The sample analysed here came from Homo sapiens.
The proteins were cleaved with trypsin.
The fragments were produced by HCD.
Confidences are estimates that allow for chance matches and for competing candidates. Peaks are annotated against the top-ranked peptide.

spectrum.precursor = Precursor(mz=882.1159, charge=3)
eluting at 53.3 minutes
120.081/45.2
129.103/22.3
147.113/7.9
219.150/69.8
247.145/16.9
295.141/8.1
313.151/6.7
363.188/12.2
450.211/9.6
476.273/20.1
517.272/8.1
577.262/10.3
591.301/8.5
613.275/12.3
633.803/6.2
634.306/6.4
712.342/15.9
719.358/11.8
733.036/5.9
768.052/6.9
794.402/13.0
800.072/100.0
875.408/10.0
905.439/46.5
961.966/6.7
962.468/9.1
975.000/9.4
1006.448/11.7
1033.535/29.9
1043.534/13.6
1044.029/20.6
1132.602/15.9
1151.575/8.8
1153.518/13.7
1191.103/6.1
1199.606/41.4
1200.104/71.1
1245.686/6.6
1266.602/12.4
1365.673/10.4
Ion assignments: Imm-F 120.081, y1-18 129.103, y1 147.113, a2 219.150, b2 247.145, int(PSQ-18) 295.141, int(PSQ) 313.151, y3 363.188, int(PSQH) 450.211, y4 476.273, y8(2+) 517.272, y5 591.301, int(PSQHY) 613.275, int(PSQHYV) 712.342, y6 719.358, y19(3+) 800.072, y7 905.439, y15(2+) 975.000, y8 1033.535, y16(2+) 1043.534, y16(2+)+i 1044.029, y9 1132.602, y19(2+) 1199.606, y19(2+)+i 1200.104, y10 1245.686
Potential peptides:
1. FVPSQHYVYMFLVKWQDLSEK (0.99)
Modified residues: none; Elemental formula: C127H182N28O32S; Error: +2.4 ppm; Matched intensity: 82%; Protein match: Neutrophil cytosol factor 1 (NCF1, P14598); Position in protein: 18-38; Observed mass: 2643.326 Da; Order not fixed by the main ion series: F1-V2, P3-Q5, Y7-F11, S19-E20